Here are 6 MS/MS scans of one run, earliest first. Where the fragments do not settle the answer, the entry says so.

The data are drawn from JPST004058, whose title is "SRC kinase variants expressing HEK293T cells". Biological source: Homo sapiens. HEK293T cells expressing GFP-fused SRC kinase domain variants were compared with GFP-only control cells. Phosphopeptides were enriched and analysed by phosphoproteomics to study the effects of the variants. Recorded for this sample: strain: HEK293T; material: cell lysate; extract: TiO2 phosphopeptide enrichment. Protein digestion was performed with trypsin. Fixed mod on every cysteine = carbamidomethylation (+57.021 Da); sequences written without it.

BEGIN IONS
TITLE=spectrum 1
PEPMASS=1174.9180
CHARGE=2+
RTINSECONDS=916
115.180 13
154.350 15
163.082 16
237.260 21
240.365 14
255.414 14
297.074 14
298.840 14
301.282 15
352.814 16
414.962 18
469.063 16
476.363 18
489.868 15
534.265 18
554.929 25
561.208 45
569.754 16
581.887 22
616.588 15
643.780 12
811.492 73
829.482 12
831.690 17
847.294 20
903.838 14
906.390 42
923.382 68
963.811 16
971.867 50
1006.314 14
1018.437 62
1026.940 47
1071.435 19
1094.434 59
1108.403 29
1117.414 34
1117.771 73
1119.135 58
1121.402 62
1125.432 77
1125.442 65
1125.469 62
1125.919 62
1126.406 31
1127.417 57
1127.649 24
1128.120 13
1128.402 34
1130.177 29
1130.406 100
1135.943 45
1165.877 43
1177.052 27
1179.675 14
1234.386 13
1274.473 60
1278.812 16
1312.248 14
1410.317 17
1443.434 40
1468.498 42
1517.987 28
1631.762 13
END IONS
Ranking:
#1 LSQCSSKDSDS[Phospho]EES[Phospho]DCNIK (40%)
#2 LSQCSSKDS[Phospho]DSEES[Phospho]DCNIK (15%)
#3 LSQCSSKDS[Phospho]DS[Phospho]EESDCNIK (5%)
The peaks do not settle the modification site.
Peak annotations (best match): [(534.265, "y4"), (906.390, "b8"), (1125.919, "precursor-H3PO4^2"), (1443.434, "y11")]

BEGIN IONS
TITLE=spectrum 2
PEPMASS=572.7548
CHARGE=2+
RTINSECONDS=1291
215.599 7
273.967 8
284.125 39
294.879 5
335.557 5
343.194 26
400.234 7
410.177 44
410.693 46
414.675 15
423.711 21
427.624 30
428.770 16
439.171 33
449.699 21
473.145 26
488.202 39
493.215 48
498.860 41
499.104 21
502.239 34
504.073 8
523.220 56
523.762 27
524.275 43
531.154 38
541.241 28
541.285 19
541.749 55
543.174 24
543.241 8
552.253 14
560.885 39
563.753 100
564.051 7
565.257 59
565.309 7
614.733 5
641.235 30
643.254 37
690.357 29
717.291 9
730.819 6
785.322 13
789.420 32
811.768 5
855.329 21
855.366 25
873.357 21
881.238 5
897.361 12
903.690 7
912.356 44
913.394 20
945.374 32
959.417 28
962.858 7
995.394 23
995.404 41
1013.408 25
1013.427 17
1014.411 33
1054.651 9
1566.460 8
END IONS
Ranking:
#1 RPEGTY[Phospho]AGTL (90%)
From protein: Nucleus accumbens-associated protein 2 (NACC2, Q96BF6)
Stretches of unproven order: R1-A7
Peak annotations: [(343.194, "y4-H2O"), (523.762, "precursor-H3PO4^2"), (563.753, "precursor-H2O^2"), (855.329, "b7"), (912.356, "b8"), (995.394, "b9-H2O"), (1013.408, "b9")]

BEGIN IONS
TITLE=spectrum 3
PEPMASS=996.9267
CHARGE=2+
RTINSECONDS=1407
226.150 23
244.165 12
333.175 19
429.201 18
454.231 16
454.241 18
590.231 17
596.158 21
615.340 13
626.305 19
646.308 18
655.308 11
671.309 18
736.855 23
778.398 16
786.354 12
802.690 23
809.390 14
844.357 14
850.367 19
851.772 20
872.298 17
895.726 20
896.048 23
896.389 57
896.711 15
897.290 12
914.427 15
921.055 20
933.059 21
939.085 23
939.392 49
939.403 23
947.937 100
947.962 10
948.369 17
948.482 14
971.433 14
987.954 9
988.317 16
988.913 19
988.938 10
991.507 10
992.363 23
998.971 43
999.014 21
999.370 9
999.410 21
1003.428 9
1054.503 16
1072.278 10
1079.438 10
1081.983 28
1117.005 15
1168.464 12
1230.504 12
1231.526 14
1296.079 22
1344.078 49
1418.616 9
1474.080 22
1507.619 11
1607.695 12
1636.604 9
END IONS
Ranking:
#1 T[Phospho]ASETRSEGSEYEEIPK (45%)
#2 TASETRS[Phospho]EGSEYEEIPK (30%)
#3 TAS[Phospho]ETRSEGSEYEEIPK (5%)
The peaks do not settle the modification site.
From protein: Protein PRRC2A (PRRC2A, P48634)
Peak annotations (best match): [(244.165, "y2"), (615.340, "y5"), (778.398, "y6"), (947.937, "precursor-H3PO4^2"), (999.370, "b9"), (1636.604, "b14")]

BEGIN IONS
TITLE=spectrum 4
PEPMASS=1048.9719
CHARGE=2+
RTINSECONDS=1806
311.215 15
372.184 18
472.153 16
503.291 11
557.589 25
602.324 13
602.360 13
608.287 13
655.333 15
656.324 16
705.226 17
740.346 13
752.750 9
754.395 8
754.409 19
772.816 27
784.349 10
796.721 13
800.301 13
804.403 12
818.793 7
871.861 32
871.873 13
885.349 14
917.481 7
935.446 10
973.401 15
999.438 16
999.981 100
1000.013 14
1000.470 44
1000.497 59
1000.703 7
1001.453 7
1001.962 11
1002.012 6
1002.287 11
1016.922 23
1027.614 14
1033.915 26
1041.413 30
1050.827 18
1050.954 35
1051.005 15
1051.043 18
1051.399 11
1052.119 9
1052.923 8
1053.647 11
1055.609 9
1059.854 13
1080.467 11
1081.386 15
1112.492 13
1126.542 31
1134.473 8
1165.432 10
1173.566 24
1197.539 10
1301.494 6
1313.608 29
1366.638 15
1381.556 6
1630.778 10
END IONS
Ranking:
#1 VY[Phospho]ELQASRVSS[Phospho]DVIDQK (45%)
#2 VY[Phospho]ELQASRVS[Phospho]SDVIDQK (35%)
The peaks do not settle the modification site.
Peak annotations (best match): [(372.184, "y3-H2O"), (472.153, "b3"), (503.291, "y4"), (602.360, "y5"), (784.349, "b6"), (804.403, "y14-H2O^2"), (999.438, "y16^2"), (999.981, "precursor-H3PO4^2"), (1126.542, "b9"), (1313.608, "y11"), (1366.638, "y12-H2O")]

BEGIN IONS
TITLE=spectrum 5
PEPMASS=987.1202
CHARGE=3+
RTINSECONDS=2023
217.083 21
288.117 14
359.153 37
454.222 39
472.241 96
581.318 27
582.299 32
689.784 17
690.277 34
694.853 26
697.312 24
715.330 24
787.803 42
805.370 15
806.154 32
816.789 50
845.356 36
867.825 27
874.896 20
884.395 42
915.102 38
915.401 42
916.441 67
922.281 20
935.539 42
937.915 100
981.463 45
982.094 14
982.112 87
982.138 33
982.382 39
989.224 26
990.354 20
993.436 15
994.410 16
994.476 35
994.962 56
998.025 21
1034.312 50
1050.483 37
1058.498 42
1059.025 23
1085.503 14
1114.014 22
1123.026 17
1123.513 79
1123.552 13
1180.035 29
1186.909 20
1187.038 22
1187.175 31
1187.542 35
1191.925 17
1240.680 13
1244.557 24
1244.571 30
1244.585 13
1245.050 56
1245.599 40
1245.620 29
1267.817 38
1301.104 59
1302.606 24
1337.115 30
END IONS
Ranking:
#1 SEAALDQEQITAAY[Phospho]SVEHNQLEAHPK (90%)
From protein: Protein PRRC2C (PRRC2C, Q9Y520)
Stretches of unproven order: S1-E2, T11-Y14, S15-K26
Peak annotations: [(217.083, "b2"), (288.117, "b3"), (359.153, "b4"), (454.222, "b5-H2O"), (472.241, "b5"), (694.853, "y12^2"), (697.312, "b7-H2O"), (715.330, "b7"), (915.102, "y24^3"), (937.915, "y16^2"), (981.463, "precursor-NH3^3"), (994.476, "y17^2"), (1058.498, "y18^2"), (1085.503, "b10"), (1114.014, "y19-H2O^2"), (1123.026, "y19^2"), (1187.038, "y20^2"), (1187.542, "y20^2 isotope"), (1244.557, "y21^2"), (1245.050, "y21^2 isotope"), (1301.104, "y22^2")]

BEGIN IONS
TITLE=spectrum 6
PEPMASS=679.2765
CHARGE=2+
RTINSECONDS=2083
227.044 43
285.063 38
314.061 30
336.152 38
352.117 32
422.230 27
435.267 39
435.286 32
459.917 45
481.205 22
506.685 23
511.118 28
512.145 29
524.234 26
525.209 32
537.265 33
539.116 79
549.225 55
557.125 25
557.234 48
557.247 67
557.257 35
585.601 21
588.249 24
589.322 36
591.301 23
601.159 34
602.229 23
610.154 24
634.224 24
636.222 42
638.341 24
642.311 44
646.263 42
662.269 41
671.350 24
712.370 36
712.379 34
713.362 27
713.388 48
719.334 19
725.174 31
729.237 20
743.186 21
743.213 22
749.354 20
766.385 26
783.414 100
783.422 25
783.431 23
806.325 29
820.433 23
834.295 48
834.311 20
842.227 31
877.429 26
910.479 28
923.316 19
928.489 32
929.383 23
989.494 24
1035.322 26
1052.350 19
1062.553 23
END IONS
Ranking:
#1 EDSY[Phospho]ANYFIR (85%)
#2 EDS[Phospho]YANYFIR (5%)
The peaks do not settle the modification site.
Stretches of unproven order: E1-D2, S3-Y4, N6-Y7, F8-R10
Peak annotations (best match): [(435.267, "y3"), (557.125, "b4-H2O"), (557.247, "y8^2"), (712.379, "y5"), (743.186, "b6-NH3"), (766.385, "y6-NH3"), (783.414, "y6"), (1052.350, "b8-H2O")]